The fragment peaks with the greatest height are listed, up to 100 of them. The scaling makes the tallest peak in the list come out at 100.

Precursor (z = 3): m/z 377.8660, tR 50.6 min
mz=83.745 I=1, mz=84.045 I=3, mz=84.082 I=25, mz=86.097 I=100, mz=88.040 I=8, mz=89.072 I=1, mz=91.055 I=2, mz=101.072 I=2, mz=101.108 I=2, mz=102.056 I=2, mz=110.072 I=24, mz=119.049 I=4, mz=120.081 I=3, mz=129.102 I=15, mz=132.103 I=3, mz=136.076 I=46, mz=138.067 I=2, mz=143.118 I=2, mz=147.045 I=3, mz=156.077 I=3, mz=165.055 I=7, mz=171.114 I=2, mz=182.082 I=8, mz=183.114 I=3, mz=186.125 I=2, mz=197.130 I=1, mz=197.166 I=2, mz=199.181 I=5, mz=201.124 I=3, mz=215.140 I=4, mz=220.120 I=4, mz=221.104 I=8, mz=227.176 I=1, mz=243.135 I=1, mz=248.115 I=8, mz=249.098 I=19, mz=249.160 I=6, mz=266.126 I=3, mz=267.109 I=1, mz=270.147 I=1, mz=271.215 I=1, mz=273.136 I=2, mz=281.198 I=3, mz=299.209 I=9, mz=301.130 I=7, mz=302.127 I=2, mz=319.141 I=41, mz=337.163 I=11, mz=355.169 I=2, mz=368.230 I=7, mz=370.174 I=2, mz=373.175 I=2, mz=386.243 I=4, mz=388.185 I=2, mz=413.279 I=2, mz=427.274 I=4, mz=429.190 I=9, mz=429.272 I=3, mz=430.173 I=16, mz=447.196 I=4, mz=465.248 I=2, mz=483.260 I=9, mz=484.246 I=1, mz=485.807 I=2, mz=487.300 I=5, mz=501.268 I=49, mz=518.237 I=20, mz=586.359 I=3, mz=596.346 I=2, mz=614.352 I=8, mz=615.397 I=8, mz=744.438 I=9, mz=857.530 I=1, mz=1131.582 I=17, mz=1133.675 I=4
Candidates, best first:
1. KGISDLAQHY: 99%
PTMs: none
Formula: C50H78N14O16
Monoisotopic mass: 1130.5720 Da
Error: +3.7 ppm
Share of listed intensity explained: 75%
Bonds covered: 8 of 9
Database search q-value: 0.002
Measured neutral mass: 1130.576 Da
Residues whose order the peaks leave open: K1-G2
Fragment matches: 86.097 immonium L/I | 501.268 b5 | 136.076 immonium Y | 319.141 y2 | 84.082 immonium K-NH3 | 110.072 immonium H | 518.237 y4 | 1131.582 precursor | 430.173 y3-NH3 | 337.163 internal-AQH | 299.209 b3 | 483.260 b5-H2O | 429.190 y3-H2O | 614.352 b6 | 88.040 immonium D | 182.082 y1 | 301.130 y2-H2O | 368.230 b4-H2O | 386.243 b4 | 447.196 y3 | 84.045 immonium Q-NH3 | 281.198 b3-H2O | 201.124 internal-IS | 586.359 a6 | 183.114 internal-IS-H2O | 266.126 internal-QH | 596.346 b6-H2O | 143.118 internal-GI-CO | 171.114 internal-GI | 186.125 b2 | 101.072 immonium Q | 373.175 internal-GISD | 101.108 a1 | 271.215 a3 | 484.246 b5-NH3

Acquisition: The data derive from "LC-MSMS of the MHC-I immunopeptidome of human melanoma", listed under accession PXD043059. The biological source of the sample is Homo sapiens. Experimental condition: extract: MHC class I immunoprecipitated peptides. Keep in mind that nobody digested this sample with a protease before measuring it. The measurements were made on orbitrap.